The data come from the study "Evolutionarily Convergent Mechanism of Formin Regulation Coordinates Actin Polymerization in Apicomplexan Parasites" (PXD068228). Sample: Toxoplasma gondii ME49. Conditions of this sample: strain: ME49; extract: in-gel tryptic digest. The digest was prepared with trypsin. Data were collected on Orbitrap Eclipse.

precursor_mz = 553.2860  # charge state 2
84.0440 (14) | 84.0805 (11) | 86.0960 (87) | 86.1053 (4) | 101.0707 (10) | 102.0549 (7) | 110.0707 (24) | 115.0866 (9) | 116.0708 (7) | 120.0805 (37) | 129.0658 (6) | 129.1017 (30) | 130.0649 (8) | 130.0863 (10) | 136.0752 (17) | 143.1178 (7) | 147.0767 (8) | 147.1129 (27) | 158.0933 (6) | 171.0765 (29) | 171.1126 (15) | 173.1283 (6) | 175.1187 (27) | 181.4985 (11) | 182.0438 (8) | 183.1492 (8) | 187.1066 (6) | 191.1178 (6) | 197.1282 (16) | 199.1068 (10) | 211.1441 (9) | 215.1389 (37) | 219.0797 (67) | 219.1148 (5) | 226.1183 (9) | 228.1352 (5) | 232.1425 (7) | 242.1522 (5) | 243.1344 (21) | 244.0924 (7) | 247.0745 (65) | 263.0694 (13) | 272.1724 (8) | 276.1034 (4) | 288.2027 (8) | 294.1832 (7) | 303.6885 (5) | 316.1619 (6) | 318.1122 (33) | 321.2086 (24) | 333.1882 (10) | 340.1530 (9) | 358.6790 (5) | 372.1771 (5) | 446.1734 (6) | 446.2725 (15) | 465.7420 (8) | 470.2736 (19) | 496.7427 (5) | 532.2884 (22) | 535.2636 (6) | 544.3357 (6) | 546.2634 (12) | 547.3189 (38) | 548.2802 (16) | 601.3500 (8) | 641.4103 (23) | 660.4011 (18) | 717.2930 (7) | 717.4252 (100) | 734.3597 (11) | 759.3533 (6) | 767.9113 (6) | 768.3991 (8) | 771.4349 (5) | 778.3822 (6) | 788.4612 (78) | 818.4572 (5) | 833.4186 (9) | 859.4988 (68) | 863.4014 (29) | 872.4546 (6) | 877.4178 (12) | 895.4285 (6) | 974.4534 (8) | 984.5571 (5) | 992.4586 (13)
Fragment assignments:
| m/z | ion |
|---|---|
| 717.4252 | y7 |
| 86.0960 | immonium L/I |
| 788.4612 | y8 |
| 859.4988 | y9 |
| 219.0797 | a2 |
| 247.0745 | b2 |
| 547.3189 | y5 |
| 215.1389 | internal LT |
| 318.1122 | b3 |
| 175.1187 | y1 |
| 660.4011 | y6 |
| 197.1282 | internal LT-H2O |
| 446.2725 | y4 |
| 171.1126 | internal GL |
| 333.1882 | y3 |
| 101.0707 | internal AG-CO |
| 143.1178 | internal GL-CO |
| 232.1425 | y2 |
| 158.0933 | y1-NH3 |
| 316.1619 | y3-NH3 |
| 129.0658 | internal AG |
| 446.1734 | b5 |
| 771.4349 | y8-NH3 |
| 242.1522 | internal AGL |
Proposed peptides:
- DMAAGLTITGR (0.99)
PTMs: none
Calculated monoisotopic mass: 1104.5597 Da
Error: -2.1 ppm
Share of listed intensity explained: 51%
Cleavages seen: 9 of 10
From protein: Selenide, water dikinase (TGME49_280560, A0A125YUJ3)
Protein positions: 974-984
Neutral mass: 1104.557 Da